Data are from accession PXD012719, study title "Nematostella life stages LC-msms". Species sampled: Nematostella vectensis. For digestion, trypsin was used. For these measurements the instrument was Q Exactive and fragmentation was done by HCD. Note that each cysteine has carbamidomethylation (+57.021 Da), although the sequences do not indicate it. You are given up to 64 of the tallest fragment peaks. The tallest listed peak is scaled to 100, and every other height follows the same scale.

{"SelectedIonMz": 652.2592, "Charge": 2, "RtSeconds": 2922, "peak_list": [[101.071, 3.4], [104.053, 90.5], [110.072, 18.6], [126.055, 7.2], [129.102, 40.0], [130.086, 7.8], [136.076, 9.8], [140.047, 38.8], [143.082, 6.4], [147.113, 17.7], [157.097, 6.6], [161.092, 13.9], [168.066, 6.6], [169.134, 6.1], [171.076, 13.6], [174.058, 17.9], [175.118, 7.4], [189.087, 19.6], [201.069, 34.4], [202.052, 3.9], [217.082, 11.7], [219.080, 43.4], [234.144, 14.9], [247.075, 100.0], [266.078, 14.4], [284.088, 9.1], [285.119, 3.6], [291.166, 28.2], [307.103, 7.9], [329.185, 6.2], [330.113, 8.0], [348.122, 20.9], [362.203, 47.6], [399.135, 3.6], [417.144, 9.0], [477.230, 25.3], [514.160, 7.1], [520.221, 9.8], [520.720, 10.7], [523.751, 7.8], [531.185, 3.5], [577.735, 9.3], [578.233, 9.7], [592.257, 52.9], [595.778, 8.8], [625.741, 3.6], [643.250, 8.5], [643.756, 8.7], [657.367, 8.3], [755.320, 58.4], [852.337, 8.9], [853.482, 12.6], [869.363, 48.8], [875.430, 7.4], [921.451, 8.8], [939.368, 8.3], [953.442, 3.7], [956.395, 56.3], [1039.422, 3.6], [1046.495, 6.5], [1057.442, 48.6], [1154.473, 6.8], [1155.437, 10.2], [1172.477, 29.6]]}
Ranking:
- MDTSNYDDAGSK [0.99]
Molecular formula: C51H78N14O24S
Calculated mass: 1302.5034 Da
Precursor mass error: +0.3 ppm
Bonds covered: 11 of 11
Protein: Heme-binding protein 1 (NEMVEDRAFT_v1g111050, A7SAG2)
Residues: 28-39
Organism: Nematostella vectensis
Observed mass: 1302.504 Da
Order not shown by the fragments: none
Fragment matches:
Imm-M 104.053
y1-H2O 129.102
y1-NH3 130.086
Imm-Y 136.076
y1 147.113
internal TS-CO 161.092
internal TS-H2O 171.076
internal TS 189.087
internal DT 217.082
a2 219.080
y2 234.144
b2 247.075
y3 291.166
b3-H2O 330.113
b3 348.122
y4 362.203
b4-H2O 417.144
y5 477.230
y10-H2O++ 520.221
y10-H2O++ isotope 520.720
b5-H2O 531.185
y11-H2O++ 577.735
y11-H2O++ isotope 578.233
y6 592.257
p-H2O++ 643.250
p-H2O++ isotope 643.756
y7 755.320
y8-NH3 852.337
y8 869.363
y9-NH3 939.368
y9 956.395
y10 1057.442
y11-NH3 1155.437
y11 1172.477